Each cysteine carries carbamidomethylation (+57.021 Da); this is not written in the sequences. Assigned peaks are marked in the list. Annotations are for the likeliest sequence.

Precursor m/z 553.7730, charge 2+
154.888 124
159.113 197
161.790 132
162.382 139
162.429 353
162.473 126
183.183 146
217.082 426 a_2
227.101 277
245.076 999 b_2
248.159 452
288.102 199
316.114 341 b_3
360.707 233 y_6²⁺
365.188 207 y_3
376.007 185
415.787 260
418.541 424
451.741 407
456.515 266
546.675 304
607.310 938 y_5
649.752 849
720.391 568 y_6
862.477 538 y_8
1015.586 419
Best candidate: DEAALLESMK, 99%
Formula: C46H79N11O18S
Precursor error: -1.0 ppm
Share of listed intensity explained: 45%
Backbone bonds with an ion: 5 of 9
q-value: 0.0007
Protein match: Phosphoinositide phospholipase C (LOC113108444, A0A6P6Q2U8)
Position in protein: 39-48
Residues whose order the peaks leave open: D1-E2, L6-E7, S8-K10

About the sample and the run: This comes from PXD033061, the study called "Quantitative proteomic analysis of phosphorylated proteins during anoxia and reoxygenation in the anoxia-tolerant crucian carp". Species sampled: Carassius carassius. The sample: material: brain; extract: phosphopeptides (TiO2 enrichment). For digestion, trypsin was used. The mass spectrometer used for acquisition was Q Exactive.